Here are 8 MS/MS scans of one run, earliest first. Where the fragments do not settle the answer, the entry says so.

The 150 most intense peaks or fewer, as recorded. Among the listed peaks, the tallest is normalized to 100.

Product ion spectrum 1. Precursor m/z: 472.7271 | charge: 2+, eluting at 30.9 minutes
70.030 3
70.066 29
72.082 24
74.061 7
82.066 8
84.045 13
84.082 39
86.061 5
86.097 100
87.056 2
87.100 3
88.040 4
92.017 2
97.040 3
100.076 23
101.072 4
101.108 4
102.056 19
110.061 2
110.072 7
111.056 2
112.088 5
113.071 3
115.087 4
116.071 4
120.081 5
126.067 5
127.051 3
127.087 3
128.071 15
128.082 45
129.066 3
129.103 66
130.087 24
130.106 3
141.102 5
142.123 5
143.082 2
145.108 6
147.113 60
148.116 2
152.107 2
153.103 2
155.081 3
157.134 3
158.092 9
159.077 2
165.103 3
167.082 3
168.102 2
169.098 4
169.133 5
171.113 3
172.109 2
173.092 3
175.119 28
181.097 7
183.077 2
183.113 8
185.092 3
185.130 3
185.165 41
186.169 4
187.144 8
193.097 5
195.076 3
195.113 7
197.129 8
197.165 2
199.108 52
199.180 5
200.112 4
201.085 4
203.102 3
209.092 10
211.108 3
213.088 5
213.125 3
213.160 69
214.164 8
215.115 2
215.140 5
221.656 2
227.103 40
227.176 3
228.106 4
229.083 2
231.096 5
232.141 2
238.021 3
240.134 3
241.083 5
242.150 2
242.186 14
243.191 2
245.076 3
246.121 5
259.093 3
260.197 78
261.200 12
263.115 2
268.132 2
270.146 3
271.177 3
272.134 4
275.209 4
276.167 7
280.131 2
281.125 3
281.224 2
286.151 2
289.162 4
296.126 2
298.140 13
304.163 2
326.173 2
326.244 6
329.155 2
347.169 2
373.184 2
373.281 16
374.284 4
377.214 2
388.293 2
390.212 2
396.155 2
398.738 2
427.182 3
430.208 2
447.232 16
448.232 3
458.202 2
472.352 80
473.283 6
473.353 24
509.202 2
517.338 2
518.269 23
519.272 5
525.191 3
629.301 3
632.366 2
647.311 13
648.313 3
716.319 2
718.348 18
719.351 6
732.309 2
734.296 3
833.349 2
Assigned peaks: y1 175.119, y2 232.141, y3 289.162, y4 390.212, y5 447.232, y6 518.269, y7 647.311, y8 718.348, b2 227.103, b3 298.140, b4 427.182, y1-NH3 158.092, y2-NH3 215.115, y3-NH3 272.134, y4-NH3 373.184, y5-NH3 430.208, y7-H2O 629.301, b2-H2O 209.092, b3-H2O 280.131, a1 128.071, a2 199.108, a3 270.146, immonium T 74.061, immonium E-H2O 84.045, immonium E 102.056, immonium R-NH3 112.088, a2 iso1 200.112, b2 iso1 228.106, y5 iso1 448.232, y6 iso1 519.272, y7 iso1 648.313, y8 iso1 719.351
Possible sequences:
  (+26)-EAAEAGTGGR 80%
  other 20%

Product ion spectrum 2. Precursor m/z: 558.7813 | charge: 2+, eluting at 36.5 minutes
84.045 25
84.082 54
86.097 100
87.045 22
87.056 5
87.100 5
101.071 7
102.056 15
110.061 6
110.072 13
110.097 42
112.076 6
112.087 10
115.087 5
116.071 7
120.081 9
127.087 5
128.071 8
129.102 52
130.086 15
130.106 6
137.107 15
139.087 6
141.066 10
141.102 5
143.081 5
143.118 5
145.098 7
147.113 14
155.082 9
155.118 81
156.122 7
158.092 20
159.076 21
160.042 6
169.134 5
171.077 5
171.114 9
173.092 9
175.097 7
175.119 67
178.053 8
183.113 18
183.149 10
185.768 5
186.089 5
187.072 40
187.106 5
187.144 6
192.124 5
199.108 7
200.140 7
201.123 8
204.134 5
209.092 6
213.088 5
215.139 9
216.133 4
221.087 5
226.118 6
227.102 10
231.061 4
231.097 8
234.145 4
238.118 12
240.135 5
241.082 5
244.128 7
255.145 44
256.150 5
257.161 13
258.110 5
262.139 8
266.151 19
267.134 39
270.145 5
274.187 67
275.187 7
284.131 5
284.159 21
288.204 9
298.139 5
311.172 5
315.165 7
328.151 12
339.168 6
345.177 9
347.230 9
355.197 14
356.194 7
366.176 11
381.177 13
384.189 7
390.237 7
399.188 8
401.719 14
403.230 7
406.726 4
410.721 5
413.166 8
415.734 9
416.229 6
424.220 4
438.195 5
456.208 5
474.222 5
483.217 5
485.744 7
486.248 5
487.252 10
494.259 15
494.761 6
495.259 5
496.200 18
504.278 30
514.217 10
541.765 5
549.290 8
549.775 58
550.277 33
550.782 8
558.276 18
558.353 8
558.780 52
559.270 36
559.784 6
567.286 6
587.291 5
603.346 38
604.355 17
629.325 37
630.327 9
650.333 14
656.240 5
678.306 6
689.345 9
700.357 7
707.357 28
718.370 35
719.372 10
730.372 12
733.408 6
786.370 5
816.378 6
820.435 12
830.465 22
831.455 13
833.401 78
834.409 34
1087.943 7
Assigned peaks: y1 175.119, y2 274.187, y3 403.230, y4 504.278, y5 603.346, y6 718.370, y7 833.401, b2 284.159, b3 399.188, b4 514.217, y1-NH3 158.092, y2-NH3 257.161, y4-NH3 487.252, y4-NH3^2 244.128, y6-H2O 700.357, y7-NH3 816.378, b2-H2O 266.151, b2-NH3 267.134, b3-H2O 381.177, b4-H2O 496.200, b5-H2O^2 298.139, a1 128.071, prec-H2O^2 549.775, prec^2 558.780, immonium E-H2O 84.045, immonium K-NH3 84.082, immonium E 102.056, immonium R-NH3 112.087, prec-H2O^2 iso1 550.277, prec-H2O^2 iso2 550.782, y5 iso1 604.355, y6 iso1 719.372, y7 iso1 834.409
Possible sequences:
  (+26)-EKDDVTEVR 80%
  other 20%

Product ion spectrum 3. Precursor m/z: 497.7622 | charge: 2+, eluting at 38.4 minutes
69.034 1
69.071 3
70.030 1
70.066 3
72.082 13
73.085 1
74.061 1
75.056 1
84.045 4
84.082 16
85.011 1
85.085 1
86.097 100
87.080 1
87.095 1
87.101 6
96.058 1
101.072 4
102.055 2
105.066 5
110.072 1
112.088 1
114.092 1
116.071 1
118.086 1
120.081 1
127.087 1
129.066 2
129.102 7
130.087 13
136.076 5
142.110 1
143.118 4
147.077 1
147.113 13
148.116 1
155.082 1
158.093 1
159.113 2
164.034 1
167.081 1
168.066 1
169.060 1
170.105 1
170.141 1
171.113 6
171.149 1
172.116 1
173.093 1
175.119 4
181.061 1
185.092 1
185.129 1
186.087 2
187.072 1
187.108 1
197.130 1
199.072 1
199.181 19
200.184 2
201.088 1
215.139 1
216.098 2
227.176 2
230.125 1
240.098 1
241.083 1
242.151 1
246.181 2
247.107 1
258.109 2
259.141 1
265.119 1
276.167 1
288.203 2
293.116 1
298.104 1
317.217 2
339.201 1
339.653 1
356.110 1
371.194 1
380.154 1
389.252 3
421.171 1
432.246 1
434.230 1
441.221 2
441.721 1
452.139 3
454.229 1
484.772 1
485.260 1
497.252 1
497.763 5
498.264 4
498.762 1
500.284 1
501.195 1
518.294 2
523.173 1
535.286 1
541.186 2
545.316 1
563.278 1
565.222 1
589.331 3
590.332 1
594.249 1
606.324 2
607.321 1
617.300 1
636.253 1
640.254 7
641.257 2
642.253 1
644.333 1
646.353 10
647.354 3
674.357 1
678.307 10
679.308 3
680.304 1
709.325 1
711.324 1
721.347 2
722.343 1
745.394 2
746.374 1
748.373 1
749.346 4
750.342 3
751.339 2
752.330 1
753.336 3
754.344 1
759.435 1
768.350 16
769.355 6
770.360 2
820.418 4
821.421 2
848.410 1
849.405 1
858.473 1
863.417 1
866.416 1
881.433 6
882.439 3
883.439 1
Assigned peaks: y1 147.113, y2 246.181, y3 317.217, y4 432.246, y6 711.324, y7 768.350, y8 881.433, y8^2 441.221, b2 227.176, b5 563.278, b6 678.307, b7 749.346, b8 848.410, y1-H2O 129.102, y1-NH3 130.087, y8-H2O 863.417, a2 199.181, a5 535.286, a7 721.347, a8 820.418, prec^2 497.763, int. IG-CO 143.118, int. GQ-CO 158.093, int. IG 171.113, int. GQ 186.087, int. DA 187.072, int. GQE(na)D 452.139, immonium V 72.082, immonium Q-NH3 84.045, immonium K-NH3 84.082, immonium L/I 86.097, immonium Q 101.072, immonium V iso1 73.085, immonium K-NH3 iso1 85.085, immonium L/I iso1 87.101, y1 iso1 148.116, int. IG iso1 172.116, a2 iso1 200.184, y8^2 iso1 441.721, prec^2 iso1 498.264, prec^2 iso2 498.762, b6 iso1 679.308, a7 iso1 722.343, y7 iso1 769.355, y7 iso2 770.360, a8 iso1 821.421, y8 iso1 882.439, y8 iso2 883.439
Possible sequences:
  IIGQEDAVK with a sodium ion in place of a proton (+21.982 Da); the site is not settled 90%

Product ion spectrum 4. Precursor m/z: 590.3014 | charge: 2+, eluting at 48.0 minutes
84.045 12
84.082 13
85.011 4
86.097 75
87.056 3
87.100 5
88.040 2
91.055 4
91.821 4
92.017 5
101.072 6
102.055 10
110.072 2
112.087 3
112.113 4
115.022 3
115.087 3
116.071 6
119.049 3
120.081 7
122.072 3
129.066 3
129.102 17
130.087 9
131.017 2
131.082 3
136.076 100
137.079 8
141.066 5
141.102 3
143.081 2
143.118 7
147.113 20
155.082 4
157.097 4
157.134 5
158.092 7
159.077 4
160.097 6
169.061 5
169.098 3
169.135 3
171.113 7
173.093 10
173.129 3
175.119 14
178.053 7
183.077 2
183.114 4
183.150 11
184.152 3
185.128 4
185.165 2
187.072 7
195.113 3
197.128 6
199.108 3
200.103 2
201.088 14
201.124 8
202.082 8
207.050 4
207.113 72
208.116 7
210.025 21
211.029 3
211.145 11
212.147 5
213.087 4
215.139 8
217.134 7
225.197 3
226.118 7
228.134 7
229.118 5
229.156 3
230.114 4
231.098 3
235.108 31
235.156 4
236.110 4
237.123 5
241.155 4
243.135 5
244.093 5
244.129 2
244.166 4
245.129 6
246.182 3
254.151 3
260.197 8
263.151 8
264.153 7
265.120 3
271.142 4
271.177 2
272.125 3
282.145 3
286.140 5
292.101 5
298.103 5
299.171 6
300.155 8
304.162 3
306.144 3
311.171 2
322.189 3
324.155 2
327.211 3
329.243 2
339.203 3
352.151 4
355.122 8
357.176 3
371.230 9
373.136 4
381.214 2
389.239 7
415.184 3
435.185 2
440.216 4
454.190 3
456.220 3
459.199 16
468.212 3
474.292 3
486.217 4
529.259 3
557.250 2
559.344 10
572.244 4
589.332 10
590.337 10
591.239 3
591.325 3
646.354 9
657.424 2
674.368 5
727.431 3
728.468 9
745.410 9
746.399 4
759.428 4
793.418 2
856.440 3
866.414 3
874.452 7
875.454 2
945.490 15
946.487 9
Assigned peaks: y1 147.113, y2 260.197, y3 389.239, y5 559.344, y6 674.368, y7 745.410, y8 874.452, y9 945.490, b2 235.108, b3 306.144, b4 435.185, y1-H2O 129.102, y1-NH3 130.087, y3-H2O 371.230, y8-H2O 856.440, a2 207.113, int. GI-CO 143.118, int. AN(deam)-CO 159.077, int. GI 171.113, int. AE-CO 173.093, int. AE-H2O 183.077, int. AN(deam) 187.072, int. AE 201.088, int. IE-CO 215.139, int. IE 243.135, int. AN(deam)G 244.093, int. AEA 272.125, int. GIE-H2O 282.145, int. N(deam)GI 286.140, int. GIE 300.155, int. AN(deam)GI 357.176, int. EAN(deam)G 373.136, int. N(deam)GIE 415.184, immonium E-H2O 84.045, immonium K-NH3 84.082, immonium L/I 86.097, immonium E 102.055, immonium Y 136.076, immonium L/I iso1 87.100, immonium Y iso1 137.079, a2 iso1 208.116, b2 iso1 236.110, y8 iso1 875.454, y9 iso1 946.487
Possible sequences:
  AYAEAN(deam)GIEIK 99%
Molecular formula: C52H82N12O19
Bond coverage: 8 of 10

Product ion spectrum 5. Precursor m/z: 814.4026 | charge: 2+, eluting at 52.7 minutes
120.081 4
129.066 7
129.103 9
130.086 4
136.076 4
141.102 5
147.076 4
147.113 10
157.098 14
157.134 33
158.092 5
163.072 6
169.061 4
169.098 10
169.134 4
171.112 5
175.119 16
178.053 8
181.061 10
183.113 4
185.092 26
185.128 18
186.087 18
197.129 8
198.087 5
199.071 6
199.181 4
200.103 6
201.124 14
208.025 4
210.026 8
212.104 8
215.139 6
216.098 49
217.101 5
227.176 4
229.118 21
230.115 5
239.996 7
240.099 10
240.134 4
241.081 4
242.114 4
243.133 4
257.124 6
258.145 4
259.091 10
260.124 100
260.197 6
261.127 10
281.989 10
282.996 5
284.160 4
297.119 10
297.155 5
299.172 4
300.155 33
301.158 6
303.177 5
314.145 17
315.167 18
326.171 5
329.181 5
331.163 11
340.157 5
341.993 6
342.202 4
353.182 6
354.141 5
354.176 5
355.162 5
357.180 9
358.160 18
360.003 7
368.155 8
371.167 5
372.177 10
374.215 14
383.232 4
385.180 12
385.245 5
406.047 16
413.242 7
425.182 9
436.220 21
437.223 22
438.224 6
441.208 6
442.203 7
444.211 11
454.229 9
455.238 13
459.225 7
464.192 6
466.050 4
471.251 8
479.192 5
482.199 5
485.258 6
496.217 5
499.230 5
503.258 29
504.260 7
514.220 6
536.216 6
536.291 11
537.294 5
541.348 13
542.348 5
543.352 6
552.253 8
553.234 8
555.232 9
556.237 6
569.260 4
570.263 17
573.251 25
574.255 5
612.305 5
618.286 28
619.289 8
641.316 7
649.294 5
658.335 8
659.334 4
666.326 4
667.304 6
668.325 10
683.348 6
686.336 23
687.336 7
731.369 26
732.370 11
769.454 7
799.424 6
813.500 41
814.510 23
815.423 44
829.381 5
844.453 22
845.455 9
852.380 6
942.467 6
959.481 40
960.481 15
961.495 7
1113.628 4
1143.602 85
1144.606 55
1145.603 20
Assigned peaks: y2 163.072, y3 260.124, y4 331.163, y5 459.225, y9 829.381, y10 942.467, b2 216.098, b3 315.167, b4 444.211, b5 573.251, b6 686.336, b7 799.424, y3-H2O 242.114, y5-H2O 441.208, b2-H2O 198.087, b2-NH3 199.071, b3-H2O 297.155, b6-H2O 668.325, int. IGQ 299.172, int. QGQ 314.145, int. QVE 357.180, int. VEE 358.160, int. GQGQ 371.167, int. EEI 372.177, int. EIIG 413.242, int. QGQQ 442.203, int. EEII 485.258, b2 iso1 217.101, y3 iso1 261.127, b5 iso1 574.255, b6 iso1 687.336
Possible sequences:
  SQVEEIIGQGQQAPSG 99%
Molecular formula: C67H110N20O27
Bond coverage: 10 of 15

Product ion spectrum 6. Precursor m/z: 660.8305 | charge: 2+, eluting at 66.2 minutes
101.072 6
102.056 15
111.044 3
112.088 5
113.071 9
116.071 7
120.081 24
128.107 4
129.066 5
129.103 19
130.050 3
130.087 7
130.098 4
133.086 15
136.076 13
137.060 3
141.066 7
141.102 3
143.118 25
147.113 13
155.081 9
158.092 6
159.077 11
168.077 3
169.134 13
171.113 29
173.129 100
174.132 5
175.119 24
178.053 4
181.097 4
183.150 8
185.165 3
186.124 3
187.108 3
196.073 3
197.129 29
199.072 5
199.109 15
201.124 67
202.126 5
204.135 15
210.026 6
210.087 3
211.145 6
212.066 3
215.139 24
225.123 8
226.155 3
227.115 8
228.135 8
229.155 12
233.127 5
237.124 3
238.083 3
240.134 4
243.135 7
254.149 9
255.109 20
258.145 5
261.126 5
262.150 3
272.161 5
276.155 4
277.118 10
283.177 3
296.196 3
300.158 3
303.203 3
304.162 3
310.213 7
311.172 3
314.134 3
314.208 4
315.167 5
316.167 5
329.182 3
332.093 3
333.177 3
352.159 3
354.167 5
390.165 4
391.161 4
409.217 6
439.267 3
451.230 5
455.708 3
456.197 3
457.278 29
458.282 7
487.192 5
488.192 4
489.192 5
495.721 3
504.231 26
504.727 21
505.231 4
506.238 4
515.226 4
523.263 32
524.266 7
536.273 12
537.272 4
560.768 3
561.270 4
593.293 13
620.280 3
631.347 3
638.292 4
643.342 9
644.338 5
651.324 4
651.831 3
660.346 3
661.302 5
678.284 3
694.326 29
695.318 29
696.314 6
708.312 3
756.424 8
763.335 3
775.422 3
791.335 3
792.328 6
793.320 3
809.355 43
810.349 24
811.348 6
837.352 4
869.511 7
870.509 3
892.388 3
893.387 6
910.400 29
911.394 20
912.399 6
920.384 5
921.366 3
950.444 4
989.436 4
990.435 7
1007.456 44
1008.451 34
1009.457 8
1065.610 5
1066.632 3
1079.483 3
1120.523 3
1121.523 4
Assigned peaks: y1 175.119, y2 262.150, y3 409.217, y4 523.263, y5 638.292, y6 695.318, y7 809.355, y8 910.400, y8^2 455.708, y9 1007.456, y9^2 504.231, y10^2 560.768, b2 201.124, b3 314.208, y1-NH3 158.092, y5-H2O 620.280, y6-NH3 678.284, y7-NH3 792.328, y8-H2O 892.388, y9-H2O 989.436, y9-NH3 990.435, y9-NH3^2 495.721, b3-H2O 296.196, a2 173.129, int. PT-CO 171.113, int. PT-H2O 181.097, int. LP-CO 183.150, int. PT 199.109, int. LP 211.145, immonium R-NH3 112.088, immonium F 120.081, a2 iso1 174.132, b2 iso1 202.126, y4 iso1 524.266, y10^2 iso1 561.270, y9 iso1 1008.451, y9 iso2 1009.457
Possible sequences:
  SILPTNGN(deam)NFSR 90%
Molecular formula: C56H89N17O20
Bond coverage: 10 of 11

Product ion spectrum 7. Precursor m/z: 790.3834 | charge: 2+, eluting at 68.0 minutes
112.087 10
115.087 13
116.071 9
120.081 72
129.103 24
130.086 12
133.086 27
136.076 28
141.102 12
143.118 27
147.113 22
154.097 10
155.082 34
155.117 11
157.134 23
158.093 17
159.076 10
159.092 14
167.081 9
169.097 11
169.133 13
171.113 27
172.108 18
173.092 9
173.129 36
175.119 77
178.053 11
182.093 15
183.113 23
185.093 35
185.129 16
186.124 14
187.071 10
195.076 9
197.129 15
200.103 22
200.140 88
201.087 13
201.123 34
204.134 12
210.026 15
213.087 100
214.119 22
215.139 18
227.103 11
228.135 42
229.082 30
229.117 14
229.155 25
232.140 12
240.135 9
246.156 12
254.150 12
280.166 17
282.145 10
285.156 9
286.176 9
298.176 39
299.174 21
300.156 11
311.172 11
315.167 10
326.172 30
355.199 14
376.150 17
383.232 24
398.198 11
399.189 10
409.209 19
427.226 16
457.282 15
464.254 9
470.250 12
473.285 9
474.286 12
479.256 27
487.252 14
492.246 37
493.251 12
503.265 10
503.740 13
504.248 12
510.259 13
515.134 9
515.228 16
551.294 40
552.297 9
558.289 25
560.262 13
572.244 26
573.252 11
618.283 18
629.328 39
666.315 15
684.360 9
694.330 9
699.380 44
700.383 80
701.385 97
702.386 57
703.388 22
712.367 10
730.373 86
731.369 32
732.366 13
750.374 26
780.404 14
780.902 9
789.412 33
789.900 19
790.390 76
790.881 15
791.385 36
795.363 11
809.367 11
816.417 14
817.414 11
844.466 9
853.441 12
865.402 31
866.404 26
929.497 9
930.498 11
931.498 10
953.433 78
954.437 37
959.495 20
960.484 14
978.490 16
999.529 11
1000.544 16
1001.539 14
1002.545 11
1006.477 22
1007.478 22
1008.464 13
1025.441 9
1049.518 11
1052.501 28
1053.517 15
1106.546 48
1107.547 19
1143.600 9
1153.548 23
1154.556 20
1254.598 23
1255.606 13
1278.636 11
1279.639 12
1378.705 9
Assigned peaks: y1 175.119, y2 246.156, y5 551.294, y6 666.315, y7 795.363, y9 953.433, y10 1052.501, y11 1153.548, y12 1254.598, b2 213.087, b3 326.172, y1-NH3 158.093, b2-H2O 195.076, b4-H2O 409.209, b5-H2O 510.259, a2 185.093, a3 298.176, prec^2 790.390, immonium R-NH3 112.087, immonium F 120.081, y5 iso1 552.297, y9 iso1 954.437, y11 iso1 1154.556, y12 iso1 1255.606
Possible sequences:
  (+26)-EGITTVSAEDFASAR 90%
Bond coverage: 10 of 14

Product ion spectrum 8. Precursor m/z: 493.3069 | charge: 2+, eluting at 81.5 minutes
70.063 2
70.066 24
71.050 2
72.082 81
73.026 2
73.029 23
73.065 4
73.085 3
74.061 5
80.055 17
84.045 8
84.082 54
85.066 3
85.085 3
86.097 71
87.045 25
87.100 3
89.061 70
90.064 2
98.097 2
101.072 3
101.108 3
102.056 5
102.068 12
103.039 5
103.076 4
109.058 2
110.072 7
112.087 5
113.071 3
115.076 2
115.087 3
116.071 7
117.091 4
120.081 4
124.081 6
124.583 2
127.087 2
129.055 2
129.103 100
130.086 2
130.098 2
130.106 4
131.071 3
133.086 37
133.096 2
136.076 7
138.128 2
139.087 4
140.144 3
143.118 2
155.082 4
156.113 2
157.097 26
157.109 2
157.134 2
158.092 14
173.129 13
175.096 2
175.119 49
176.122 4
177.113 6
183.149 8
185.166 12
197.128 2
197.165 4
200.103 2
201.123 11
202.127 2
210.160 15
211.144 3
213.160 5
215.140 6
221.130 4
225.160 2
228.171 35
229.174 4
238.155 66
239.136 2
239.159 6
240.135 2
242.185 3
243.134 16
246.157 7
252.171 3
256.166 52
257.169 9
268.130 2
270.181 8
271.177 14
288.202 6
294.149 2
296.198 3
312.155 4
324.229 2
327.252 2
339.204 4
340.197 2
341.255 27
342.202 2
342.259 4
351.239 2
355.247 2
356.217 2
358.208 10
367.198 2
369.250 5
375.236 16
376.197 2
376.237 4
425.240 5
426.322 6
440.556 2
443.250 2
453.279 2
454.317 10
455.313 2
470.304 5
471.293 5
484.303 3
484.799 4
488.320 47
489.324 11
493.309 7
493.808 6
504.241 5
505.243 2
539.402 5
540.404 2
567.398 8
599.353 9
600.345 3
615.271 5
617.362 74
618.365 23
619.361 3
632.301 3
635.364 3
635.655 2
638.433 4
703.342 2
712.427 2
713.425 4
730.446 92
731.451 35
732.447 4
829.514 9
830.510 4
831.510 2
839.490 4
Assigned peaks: y1 175.119, y2 288.202, y3 375.236, y4 488.320, y5 617.362, y6 730.446, y7 829.514, b1 157.097, b2 256.166, b3 369.250, y1-H2O 157.109, y1-NH3 158.092, y2-NH3 271.177, y3-NH3 358.208, y4-H2O 470.304, y4-NH3 471.293, y5-H2O 599.353, y6-NH3 713.425, b2-H2O 238.155, b3-H2O 351.239, a1 129.103, a2 228.171, a3 341.255, prec-H2O^2 484.303, prec^2 493.309, int. LS-CO 173.129, int. VL-CO 185.166, int. LS 201.123, int. VL 213.160, int. LE-CO 215.140, int. LE 243.134, int. VLE 342.202, int. LEL 356.217, int. LELS 443.250, immonium V 72.082, immonium E-H2O 84.045, immonium K-NH3 84.082, immonium L/I 86.097, immonium K 101.108, immonium E 102.056, immonium R-NH3 112.087, immonium K-NH3 iso1 85.085, immonium L/I iso1 87.100, a1 iso1 130.106, y1 iso1 176.122, int. LS iso1 202.127, a2 iso1 229.174, b2-H2O iso1 239.159, b2 iso1 257.169, a3 iso1 342.259, y3 iso1 376.237, y4 iso1 489.324, prec^2 iso1 493.808, y5 iso1 618.365, y6 iso1 731.451, y7 iso1 830.510, y7 iso2 831.510
Possible sequences:
  (fo)-KVLELSLR 85%
  other 15%
Molecular formula: C44H80N12O13
Bond coverage: 7 of 7

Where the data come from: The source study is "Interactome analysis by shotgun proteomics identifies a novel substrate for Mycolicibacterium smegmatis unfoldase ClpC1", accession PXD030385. Species sampled: Mycolicibacterium smegmatis MC2 155. Experimental condition: strain: MC2155; treatment: anti-FLAG co-immunoprecipitation. The protease used was trypsin. Instrument | Q Exactive.